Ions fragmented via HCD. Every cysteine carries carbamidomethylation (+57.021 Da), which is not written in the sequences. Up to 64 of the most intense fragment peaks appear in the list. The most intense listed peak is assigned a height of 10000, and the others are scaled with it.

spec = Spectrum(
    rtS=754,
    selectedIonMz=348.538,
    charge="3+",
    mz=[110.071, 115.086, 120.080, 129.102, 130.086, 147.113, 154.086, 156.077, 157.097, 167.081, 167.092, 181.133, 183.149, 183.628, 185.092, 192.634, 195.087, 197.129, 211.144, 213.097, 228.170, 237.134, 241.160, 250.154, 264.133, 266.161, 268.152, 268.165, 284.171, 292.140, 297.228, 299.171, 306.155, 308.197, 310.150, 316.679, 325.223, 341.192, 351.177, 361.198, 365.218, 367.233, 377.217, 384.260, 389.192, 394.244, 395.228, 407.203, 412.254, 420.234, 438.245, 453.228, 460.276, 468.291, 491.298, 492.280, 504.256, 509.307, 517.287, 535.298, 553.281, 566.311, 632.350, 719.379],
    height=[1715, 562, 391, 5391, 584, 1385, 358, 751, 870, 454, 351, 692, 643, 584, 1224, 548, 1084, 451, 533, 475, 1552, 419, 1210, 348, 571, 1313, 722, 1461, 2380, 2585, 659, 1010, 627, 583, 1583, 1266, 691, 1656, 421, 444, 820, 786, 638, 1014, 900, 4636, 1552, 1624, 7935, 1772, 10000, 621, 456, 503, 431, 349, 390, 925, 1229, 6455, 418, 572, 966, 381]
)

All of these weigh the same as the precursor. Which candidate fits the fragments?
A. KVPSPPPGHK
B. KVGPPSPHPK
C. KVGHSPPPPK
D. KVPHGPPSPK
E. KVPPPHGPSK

A (KVPSPPPGHK).

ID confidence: almost certain
Annotation:
mz,ion
147.113,y1 +K
284.171,y2 +H
341.192,y3 +G
438.245,y4 +P
535.298,y5 +P
268.152,y5(2+)
632.350,y6 +P
316.679,y6(2+)
719.379,y7 +S
228.170,b2 +KV
325.223,b3 +P
412.254,b4 +S
509.307,b5 +P
129.102,y1-H2O
130.086,y1-NH3
266.161,y2-H2O
420.234,y4-H2O
211.144,b2-NH3
308.197,b3-NH3
394.244,b4-H2O
395.228,b4-NH3
491.298,b5-H2O
492.280,b5-NH3
297.228,a3
384.260,a4
157.097,int PS-CO
167.081,int PS-H2O
167.092,int GH-CO
185.092,int PS
195.087,int GH
197.129,int VP
292.140,int PGH
389.192,int PPGH
110.071,H immonium